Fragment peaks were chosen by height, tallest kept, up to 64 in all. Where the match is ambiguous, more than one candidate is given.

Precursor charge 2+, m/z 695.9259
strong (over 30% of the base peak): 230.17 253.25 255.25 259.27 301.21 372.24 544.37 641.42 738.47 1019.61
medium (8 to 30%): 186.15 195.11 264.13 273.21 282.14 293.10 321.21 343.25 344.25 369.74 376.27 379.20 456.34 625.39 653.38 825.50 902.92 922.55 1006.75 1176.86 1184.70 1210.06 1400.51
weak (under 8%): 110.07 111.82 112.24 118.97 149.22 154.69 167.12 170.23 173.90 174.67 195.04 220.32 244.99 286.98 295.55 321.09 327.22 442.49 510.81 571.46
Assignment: [TMT6plex]-AAPPSPPPAK[TMT6plex] 0.99
Modified residues: a TMT 6/10/11-plex tag on the N-terminus and a TMT 6/10/11-plex tag on K10 | Monoisotopic mass: 1389.8386 Da | Intensity explained: 59% | Cleavages seen: 8 of 9 | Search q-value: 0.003
Peak annotations:
ion	m/z
int PP-CO	167.12
int PP	195.11
intact tag	230.17
int PPS-H2O	264.13
a1	273.21
int PPS	282.14
b1	301.21
a2	344.25
y5 2+	369.74
b2	372.24
y1	376.27
int PPSP	379.20
y3	544.37
a5	625.39
y4	641.42
b5	653.38
y5	738.47
y6	825.50
y7	922.55
y8	1019.61

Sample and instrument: This one is from Lathyrus oleraceus subsp. oleraceus. Recorded for this sample: material: seed protein isolate. The sample was digested using trypsin. The instrument in this experiment was Q Exactive.